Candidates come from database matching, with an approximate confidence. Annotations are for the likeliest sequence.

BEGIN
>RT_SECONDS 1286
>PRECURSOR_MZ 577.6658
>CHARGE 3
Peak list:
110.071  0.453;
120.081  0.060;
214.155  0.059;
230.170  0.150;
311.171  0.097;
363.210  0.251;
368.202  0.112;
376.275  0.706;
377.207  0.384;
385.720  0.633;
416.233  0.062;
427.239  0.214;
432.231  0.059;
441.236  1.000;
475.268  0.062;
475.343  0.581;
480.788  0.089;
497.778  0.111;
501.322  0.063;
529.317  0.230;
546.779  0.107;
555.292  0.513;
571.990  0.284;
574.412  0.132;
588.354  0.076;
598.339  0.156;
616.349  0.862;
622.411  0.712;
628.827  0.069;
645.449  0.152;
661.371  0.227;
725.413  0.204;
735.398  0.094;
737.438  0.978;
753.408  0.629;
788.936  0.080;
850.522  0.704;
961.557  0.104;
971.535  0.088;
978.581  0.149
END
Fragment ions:
376.275	y1 +K(+229.16)
475.343	y2 +V
622.411	y3 +F
737.438	y4 +D
850.522	y5 +L
978.581	y6 +Q
416.233	b2 +(+229.16)-EG
529.317	b3 +L
616.349	b4 +S
753.408	b5 +H
377.207	b5²⁺
441.236	b6²⁺ +Q
497.778	b7²⁺ +L
555.292	b8²⁺ +D
628.827	b9²⁺ +F
961.557	y6-NH3
480.788	y6-H2O²⁺
598.339	b4-H2O
735.398	b5-H2O
368.202	b5-H2O²⁺
432.231	b6-H2O²⁺
546.779	b8-NH3²⁺
501.322	a3
588.354	a4
725.413	a5
571.990	prec-NH3³⁺
110.071	imm. H
120.081	imm. F
230.170	intact tag
Top hit: (+229.16)-EGLSHQLDFVK(+229.16)
ID confidence: very high, 99%
Could also be: none close
Share of listed intensity explained: 83%
Bond coverage: 9 of 10
Organism: Chaetomium thermophilum
Precursor neutral mass: 1729.976 Da
Order not fixed by the main ion series: E1-G2
Likely co-fragmented peptide: (+229.16)-ASTTAPVNIAVVK(+229.16) (3+, m/z 577.02): y3 574.412, y4 645.449, b5 661.371, b8 971.535

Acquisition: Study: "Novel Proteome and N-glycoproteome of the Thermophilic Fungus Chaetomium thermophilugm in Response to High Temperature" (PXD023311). The sample derives from Thermochaetoides thermophila. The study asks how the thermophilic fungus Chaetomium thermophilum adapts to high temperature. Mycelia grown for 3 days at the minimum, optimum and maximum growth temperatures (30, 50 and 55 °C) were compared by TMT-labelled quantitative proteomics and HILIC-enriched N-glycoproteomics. Sample details: strain: CGMCC 3.17990; material: mycelium; medium: CCM medium; time: 3 days growth; temperature: 30, 50 and 55 °C mixed in one TMT set; fraction: 2. enzyme=trypsin. Instrument = Q Exactive Plus; fragmentation = HCD.